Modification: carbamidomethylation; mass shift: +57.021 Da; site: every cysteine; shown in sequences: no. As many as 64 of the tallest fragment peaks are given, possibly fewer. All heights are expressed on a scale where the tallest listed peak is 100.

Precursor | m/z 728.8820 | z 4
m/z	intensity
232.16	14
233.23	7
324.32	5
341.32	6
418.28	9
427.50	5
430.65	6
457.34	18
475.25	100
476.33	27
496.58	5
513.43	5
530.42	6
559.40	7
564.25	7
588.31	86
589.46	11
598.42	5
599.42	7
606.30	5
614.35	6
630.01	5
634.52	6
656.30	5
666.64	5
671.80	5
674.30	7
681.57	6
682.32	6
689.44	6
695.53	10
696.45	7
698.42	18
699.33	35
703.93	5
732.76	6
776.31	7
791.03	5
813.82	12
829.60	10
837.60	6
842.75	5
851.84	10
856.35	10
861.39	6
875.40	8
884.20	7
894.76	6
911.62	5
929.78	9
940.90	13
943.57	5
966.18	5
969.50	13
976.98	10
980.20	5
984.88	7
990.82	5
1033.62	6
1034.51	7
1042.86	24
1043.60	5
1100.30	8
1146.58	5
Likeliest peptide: SQPHDNIIISPHGIASVLGM[Oxidation]LQLGADGR (high)
Modified residues: oxidation on M20 | Calculated monoisotopic mass: 2911.4974 Da | Mass error: +0.5 ppm | Explained intensity: 62% | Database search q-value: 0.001 | Order not fixed by the main ion series: S1-A15, S16-V17, L21-Q22, A25-D26, G27-R28
Annotated peaks: 232.16 is y2 | 418.28 is y4 | 475.25 is y5 | 588.31 is y6 | 829.60 is y8 | 1146.58 is y11 | 791.03 is b15++ | 884.20 is b17++ | 940.90 is b18++ | 969.50 is b19++ | 1042.86 is b20++ | 695.53 is b20+++ | 813.82 is b23+++ | 457.34 is y5-H2O | 698.42 is y7-H2O | 699.33 is b13++ or y7-NH3 | 856.35 is y17++ or b25+++ | 875.40 is b17-H2O++ or b17-NH3++ | 476.33 is y5 13C | 589.46 is y6 13C

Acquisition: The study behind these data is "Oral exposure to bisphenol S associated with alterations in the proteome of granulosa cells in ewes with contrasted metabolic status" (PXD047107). In terms of species, the sample is from Ovis aries. The peptides result from digestion with trypsin. Instrument | LTQ Orbitrap Velos. Expect fragment mass errors of up to 0.5 m/z.